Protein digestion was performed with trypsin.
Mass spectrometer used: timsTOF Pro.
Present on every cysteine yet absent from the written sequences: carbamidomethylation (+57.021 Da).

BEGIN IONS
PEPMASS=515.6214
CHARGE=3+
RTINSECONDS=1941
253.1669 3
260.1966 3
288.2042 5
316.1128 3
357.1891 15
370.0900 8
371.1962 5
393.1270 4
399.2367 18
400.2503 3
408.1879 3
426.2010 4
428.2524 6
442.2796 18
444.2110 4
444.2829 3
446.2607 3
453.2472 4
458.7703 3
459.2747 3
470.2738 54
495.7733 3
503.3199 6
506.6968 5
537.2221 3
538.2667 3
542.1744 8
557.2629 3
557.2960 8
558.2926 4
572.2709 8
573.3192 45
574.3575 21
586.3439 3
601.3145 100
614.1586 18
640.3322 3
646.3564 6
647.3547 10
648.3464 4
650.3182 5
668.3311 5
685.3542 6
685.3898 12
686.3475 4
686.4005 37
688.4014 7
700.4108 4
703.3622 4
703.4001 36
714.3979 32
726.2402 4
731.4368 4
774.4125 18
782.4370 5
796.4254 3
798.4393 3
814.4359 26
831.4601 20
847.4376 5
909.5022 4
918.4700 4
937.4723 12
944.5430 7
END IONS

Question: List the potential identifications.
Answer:
  RAELMLQEADKIK, probability 99%

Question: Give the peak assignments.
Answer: 260.1966 is y2, 316.1128 is internal EAD, 357.1891 is b3, 371.1962 is internal LQE, 428.2524 is internal ADKI, 442.2796 is a4, 444.2110 is internal EADK, 453.2472 is b4-NH3, 470.2738 is b4, 503.3199 is y4, 573.3192 is a5, 574.3575 is y5, 601.3145 is b5, 685.3898 is y6-H2O, 686.4005 is a6, 703.4001 is y6, 714.3979 is b6, 814.4359 is y7-NH3, 831.4601 is y7, 944.5430 is y8